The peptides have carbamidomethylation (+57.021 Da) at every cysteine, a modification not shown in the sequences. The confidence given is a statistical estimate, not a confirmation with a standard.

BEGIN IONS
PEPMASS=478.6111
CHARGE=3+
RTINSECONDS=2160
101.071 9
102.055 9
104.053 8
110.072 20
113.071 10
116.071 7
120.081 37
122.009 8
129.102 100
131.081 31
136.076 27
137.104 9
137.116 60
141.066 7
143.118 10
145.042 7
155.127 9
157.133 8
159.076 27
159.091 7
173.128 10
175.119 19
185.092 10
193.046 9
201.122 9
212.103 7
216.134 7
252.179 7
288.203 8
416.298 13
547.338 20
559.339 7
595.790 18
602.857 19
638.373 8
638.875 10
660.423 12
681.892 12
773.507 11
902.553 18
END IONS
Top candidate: ASASSKELLMKLR
Estimated probability: 0.99
Elemental formula: C61H112N18O19S | Error: +3.0 ppm | Intensity explained: 38% | Backbone bonds with an ion: 11 of 12 | Protein match: Elongation factor Ts, mitochondrial (TSFM, P43897) | Location: 42-54 | Protein's organism: Homo sapiens
What each peak is:
y1: 175.119
y2: 288.203
y3: 416.298
y4: 547.338
y5: 660.423
y6: 773.507
y7: 902.553
y9^2: 559.339
y10^2: 602.857
y11^2: 638.373
y12^2: 681.892
b2: 159.076
b2-18: 141.066
b3-18: 212.103
a2: 131.081
Imm-E: 102.055
Imm-M: 104.053
y11^2+i: 638.875

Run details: The sample material stems from Homo sapiens. Experimental condition: strain: MCF-7; material: cell lysate; method: SILAC, Q Exactive; silac pair: MCF-7 vs MCF-7 control. Fragmented using HCD.